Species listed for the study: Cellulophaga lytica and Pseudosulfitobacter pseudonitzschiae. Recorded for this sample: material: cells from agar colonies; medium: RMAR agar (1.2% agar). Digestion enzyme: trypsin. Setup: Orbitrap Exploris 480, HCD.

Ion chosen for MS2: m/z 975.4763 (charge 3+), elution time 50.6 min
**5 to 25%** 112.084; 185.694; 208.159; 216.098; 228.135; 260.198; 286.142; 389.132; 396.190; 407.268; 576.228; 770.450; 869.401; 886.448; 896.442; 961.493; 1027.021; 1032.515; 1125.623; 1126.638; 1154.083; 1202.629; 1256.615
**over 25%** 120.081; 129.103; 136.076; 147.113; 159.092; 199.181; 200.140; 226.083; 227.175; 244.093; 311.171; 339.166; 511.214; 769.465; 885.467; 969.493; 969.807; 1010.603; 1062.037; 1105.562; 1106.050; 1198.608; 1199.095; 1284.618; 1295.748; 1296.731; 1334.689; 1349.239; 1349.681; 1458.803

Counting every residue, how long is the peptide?
Length: 26 residues.

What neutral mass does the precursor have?
Neutral mass = 3 × (m/z − 1.00728) = 2923.407 Da.

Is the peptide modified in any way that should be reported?
No.

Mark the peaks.
y1 147.113, y2 260.198, y3 407.268, y6 769.465, y9 1010.603, y10 1125.623, y12 1295.748, y13 1458.803, y19++ 1062.037, y20++ 1105.562, y21++ 1198.608, y23++ 1284.618, b2 244.093, y1-H2O 129.103, b2-H2O 226.083, b3-H2O 339.166, b4-H2O 396.190, b5-H2O 511.214, a2 216.098, prec-NH3+++ 969.807, int(NL-CO) 200.140, int(NL) 228.135, int(LGD) 286.142, int(SADD) 389.132, imm(F) 120.081, imm(Y) 136.076, imm(W) 159.092

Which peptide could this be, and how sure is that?
- ENLGDWSADDLSYYGLDGAIKYAFLK, probability 99%

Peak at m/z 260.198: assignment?
m/z 260.198 is identified as y2, representing the last 2 residues (LK), charge 1+.